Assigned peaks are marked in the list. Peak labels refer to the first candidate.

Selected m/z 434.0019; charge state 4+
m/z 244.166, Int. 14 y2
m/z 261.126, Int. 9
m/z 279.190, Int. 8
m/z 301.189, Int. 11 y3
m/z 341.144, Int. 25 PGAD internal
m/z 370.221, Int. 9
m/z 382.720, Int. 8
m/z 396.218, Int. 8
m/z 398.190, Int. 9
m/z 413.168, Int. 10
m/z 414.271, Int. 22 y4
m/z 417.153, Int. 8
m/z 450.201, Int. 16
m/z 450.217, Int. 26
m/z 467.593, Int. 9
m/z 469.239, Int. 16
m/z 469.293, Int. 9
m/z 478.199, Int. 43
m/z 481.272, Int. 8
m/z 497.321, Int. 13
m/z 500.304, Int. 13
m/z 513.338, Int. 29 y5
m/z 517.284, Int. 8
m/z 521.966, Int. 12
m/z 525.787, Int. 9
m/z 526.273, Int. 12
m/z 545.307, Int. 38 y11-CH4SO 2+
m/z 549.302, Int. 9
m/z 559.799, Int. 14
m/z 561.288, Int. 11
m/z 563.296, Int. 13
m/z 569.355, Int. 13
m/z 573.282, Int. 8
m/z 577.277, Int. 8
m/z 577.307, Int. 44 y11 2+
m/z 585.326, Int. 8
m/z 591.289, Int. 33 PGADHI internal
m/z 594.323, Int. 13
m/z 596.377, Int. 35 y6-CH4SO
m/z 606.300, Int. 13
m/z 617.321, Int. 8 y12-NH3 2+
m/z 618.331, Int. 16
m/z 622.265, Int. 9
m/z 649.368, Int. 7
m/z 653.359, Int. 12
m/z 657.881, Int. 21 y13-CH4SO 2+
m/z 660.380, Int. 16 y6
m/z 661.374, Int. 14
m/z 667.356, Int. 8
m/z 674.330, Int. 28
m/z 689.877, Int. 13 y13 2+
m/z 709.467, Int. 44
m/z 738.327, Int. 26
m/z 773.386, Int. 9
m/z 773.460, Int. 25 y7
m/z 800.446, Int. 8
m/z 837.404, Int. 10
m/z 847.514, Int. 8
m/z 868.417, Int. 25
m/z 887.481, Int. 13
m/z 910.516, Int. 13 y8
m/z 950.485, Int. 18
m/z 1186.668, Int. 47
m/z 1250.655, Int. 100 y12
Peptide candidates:
1. AVALKPGADHIM[Oxidation]VIGPK, probability 99%
Formula: C78H133N21O21S; Theoretical neutral mass: 1731.9706 Da; Precursor mass error: +4.6 ppm; Share of listed intensity explained: 40%; Bonds covered: 10 of 16; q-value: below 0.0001; From protein: Copper(I)-binding protein (CCNA_03617, A0A0H3CFF5); Taxon: Caulobacter vibrioides

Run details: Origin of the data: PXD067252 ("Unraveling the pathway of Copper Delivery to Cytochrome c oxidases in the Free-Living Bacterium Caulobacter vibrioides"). Sample origin: Caulobacter vibrioides NA1000. Recorded for this sample: strain: NA1000; material: whole cells. The proteins had been digested by trypsin. Measured on timsTOF Pro.